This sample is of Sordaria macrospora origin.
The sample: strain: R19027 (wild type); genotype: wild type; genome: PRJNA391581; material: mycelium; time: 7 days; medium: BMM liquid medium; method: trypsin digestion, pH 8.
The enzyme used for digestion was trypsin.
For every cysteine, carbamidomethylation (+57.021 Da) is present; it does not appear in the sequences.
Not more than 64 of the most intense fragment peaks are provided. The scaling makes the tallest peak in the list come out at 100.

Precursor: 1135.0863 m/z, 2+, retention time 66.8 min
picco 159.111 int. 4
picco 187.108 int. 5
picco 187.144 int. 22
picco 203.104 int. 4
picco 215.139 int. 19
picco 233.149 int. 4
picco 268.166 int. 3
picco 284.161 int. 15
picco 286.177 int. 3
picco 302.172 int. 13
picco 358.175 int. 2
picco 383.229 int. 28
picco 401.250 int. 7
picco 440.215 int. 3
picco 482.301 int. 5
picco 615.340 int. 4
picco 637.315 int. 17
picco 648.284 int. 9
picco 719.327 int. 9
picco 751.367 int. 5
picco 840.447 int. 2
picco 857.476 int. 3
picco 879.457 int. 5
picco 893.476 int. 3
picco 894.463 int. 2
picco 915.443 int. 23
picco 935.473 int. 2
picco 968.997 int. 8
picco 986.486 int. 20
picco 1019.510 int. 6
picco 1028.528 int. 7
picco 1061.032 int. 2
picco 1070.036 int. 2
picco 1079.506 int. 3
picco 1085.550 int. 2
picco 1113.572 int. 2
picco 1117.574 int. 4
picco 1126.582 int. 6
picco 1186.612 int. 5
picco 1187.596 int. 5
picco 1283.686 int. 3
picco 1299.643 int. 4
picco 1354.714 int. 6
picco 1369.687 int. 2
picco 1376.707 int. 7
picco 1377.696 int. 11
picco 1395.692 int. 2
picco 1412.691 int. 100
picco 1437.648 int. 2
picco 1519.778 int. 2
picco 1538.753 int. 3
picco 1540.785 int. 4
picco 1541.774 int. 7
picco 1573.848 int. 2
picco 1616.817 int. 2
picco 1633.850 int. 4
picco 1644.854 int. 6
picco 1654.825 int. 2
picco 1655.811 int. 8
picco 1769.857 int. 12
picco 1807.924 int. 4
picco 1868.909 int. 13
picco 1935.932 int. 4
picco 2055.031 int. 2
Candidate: TISVVDNKPETVAPVAYETTI, carrying a sodium ion in place of a proton (+21.982 Da) at an undetermined site
Match confidence: 0.90
Alternative assignments: none close
Taxon: Sordaria macrospora; Observed mass: 2268.158 Da
Explained peaks: 1412.69: y13; 383.23: b4-H2O; 915.44: y8; 187.14: a2; 986.49: y9; 215.14: b2; 284.16: b3-H2O; 1868.91: y17; 302.17: b3; 1769.86: y16; 719.33: y6; 648.28: y5; 1354.71: b13; 1126.58: p-NH3^2; 1019.51: y19-NH3^2; 1186.61: y11; 187.11: SV internal; 482.30: b5-H2O; 1540.79: y14; 203.10: TT internal; 615.34: b6; 233.15: y2; 857.48: b8; 1283.69: b12; 286.18: SVV internal; 268.17: VAP internal; 1061.03: b20-NH3^2; 2055.03: y19; 1085.55: y10; 1654.83: y15; 358.18: DNK internal; 840.45: b8-NH3